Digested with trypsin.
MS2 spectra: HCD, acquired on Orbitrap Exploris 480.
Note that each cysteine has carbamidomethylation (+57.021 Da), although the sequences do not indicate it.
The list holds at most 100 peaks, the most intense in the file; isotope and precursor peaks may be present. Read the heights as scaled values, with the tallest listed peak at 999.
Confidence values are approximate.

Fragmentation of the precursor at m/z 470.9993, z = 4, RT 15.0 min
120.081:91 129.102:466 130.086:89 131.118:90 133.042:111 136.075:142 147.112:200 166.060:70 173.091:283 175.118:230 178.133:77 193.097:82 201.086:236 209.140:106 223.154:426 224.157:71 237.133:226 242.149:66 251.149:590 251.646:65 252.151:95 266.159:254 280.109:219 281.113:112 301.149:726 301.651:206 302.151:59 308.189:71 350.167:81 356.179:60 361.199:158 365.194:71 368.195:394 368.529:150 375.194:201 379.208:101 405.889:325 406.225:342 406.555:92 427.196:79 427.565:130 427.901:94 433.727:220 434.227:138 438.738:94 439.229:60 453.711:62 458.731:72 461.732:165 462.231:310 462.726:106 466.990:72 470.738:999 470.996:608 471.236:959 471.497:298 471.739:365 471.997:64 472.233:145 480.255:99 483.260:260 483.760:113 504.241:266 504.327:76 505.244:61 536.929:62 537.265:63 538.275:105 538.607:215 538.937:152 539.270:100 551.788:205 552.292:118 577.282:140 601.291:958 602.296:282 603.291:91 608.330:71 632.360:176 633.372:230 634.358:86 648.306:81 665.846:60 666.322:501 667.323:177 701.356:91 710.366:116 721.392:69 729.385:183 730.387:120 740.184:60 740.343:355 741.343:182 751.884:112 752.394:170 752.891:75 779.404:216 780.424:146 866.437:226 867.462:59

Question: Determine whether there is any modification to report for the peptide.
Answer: No, nothing to report.

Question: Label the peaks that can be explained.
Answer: 175.12 y1, 375.19 y3, 504.24 y4, 601.29 y5, 301.15 y5^2+, 729.39 y6, 365.19 y6^2+, 866.44 y7, 433.73 y7^2+, 483.26 y8^2+, 551.79 y9^2+, 368.20 y9^3+, 608.33 y10^2+, 405.89 y10^3+, 665.85 y11^2+, 701.36 y12^2+, 751.88 y13^2+, 251.15 b2, 379.21 b3, 480.26 b4, 666.32 b6, 779.40 b7, 458.73 b8^2+, 427.57 b11^3+, 361.20 b3-18, 648.31 b6-18, 223.15 a2, 471.00 precursor^4+, 173.09 int(TA), 201.09 int(EA), 209.14 int(HV-28), 237.13 int(HV), 242.15 int(LQ), 266.16 int(HK), 224.16 a2 isotope, 252.15 b2 isotope, 301.65 y5^2+ isotope, 302.15 y5^2+ 2nd isotope, 368.53 y9^3+ isotope, 406.23 y10^3+ isotope, 406.56 y10^3+ 2nd isotope, 427.90 b11^3+ isotope, 434.23 y7^2+ isotope, 483.76 y8^2+ isotope, 505.24 y4 isotope, 552.29 y9^2+ isotope, 602.30 y5 isotope, 667.32 b6 isotope, 730.39 y6 isotope

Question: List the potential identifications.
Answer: HLQTADLHVHKPEAER (confidence 0.99)

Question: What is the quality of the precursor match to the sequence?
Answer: m/z (calc) = 470.9986; error = +1.5 ppm.

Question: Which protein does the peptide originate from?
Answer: Mitochondrial import receptor subunit tomm-70 (tomm-70, Q02335), residues 471 to 486.

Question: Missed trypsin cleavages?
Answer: Count: 0.

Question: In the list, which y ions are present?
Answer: y1, y3, y4, y5, y6, y7, y8, y9, y10, y11, y12 and y13.